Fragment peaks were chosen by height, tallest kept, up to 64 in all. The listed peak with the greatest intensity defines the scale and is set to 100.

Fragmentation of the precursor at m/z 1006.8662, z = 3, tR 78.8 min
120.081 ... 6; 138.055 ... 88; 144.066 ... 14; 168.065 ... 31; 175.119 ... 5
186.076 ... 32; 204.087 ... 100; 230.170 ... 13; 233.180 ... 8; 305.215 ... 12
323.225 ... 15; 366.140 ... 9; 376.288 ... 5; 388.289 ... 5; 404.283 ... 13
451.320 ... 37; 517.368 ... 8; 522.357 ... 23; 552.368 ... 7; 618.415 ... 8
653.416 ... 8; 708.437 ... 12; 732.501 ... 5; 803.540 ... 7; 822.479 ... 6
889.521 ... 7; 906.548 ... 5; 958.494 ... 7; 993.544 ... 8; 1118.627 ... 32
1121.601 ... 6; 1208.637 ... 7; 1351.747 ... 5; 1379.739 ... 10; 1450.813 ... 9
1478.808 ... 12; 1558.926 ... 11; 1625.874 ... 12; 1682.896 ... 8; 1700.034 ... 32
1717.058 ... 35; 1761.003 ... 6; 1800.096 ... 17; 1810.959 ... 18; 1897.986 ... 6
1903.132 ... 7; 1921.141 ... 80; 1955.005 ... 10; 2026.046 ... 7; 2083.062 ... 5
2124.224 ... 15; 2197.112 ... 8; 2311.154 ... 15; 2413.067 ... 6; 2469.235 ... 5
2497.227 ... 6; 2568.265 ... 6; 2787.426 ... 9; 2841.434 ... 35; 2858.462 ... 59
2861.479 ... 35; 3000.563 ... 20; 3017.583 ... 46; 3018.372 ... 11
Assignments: 120.08 -> immonium F, 305.22 -> intact tag, 451.32 -> y1, 522.36 -> y2, 708.44 -> y3, 822.48 -> y4, 889.52 -> b5-NH3, 906.55 -> b5, 993.54 -> y6, 1118.63 -> b7, 1121.60 -> y8, 1208.64 -> y9, 1351.75 -> a9, 1379.74 -> b9, 1450.81 -> a10, 1478.81 -> b10, 1625.87 -> b11, 1682.90 -> b12, 1810.96 -> b13, 1897.99 -> b14, 1955.01 -> b15, 2026.05 -> b16, 2083.06 -> b17, 2197.11 -> b18, 2311.15 -> b19, 2469.24 -> a20, 2497.23 -> b20, 2568.27 -> b21
Rank 1: [TMTpro]-GQIFRPDNFVFGQSGAGNNWAK[TMTpro]
Probability: 99%
Other contenders: nothing close
Mods: a TMTpro tag on the N-terminus and a TMTpro tag on K22; Theoretical neutral mass: 3017.5757 Da; Error: +0.3 ppm; Share of listed intensity explained: 27%; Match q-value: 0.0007; Neutral mass: 3017.577 Da; Residues whose order the peaks leave open: G1-R5, P6-D7, N8-F9

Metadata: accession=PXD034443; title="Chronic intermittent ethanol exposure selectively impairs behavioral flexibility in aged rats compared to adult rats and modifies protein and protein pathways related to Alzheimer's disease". Sample species: Rattus norvegicus. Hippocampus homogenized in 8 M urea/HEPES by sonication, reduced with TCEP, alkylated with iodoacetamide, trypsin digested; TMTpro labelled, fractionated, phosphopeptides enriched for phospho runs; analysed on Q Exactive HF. For digestion, trypsin was used. Spectra from Q Exactive HF.